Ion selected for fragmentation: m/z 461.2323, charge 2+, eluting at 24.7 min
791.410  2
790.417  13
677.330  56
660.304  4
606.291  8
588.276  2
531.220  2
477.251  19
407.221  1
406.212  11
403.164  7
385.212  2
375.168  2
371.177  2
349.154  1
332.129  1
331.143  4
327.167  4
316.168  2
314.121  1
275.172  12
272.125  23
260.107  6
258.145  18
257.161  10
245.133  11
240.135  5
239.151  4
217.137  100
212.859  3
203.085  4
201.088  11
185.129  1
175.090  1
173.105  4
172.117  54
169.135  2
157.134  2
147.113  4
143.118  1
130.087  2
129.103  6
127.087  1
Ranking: {"MIAEAMQK": "99%"}
Elemental formula: C38H68N10O12S2; Precursor error: +4.4 ppm; Intensity explained: 79%; Taxon: Brucella abortus; Observed mass: 920.450 Da; Stretches of unproven order: none
Peak identities:
- 129.103: y1-H2O+
- 130.087: y1-NH3+
- 147.113: y1+
- 157.134: int. IA-CO
- 175.090: int. AM-CO
- 185.129: int. IA
- 201.088: int. AE
- 203.085: int. AM
- 217.137: a2+
- 245.133: b2+
- 257.161: y2-H2O+
- 258.145: y2-NH3+
- 260.107: int. MQ
- 272.125: int. AEA
- 275.172: y2+
- 316.168: b3+
- 331.143: int. AMQ
- 332.129: int. EAM
- 385.212: int. IAEA
- 403.164: int. AEAM
- 406.212: y3+
- 477.251: y4+
- 588.276: y5-H2O+
- 606.291: y5+
- 660.304: y6-NH3+
- 677.330: y6+
- 790.417: y7+

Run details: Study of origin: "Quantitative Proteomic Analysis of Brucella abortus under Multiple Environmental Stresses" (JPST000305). Sample origin: Brucella abortus. Conditions of this sample: strain: 104-M; material: cells. Proteolysis was carried out with trypsin. The spectra were recorded on Q Exactive.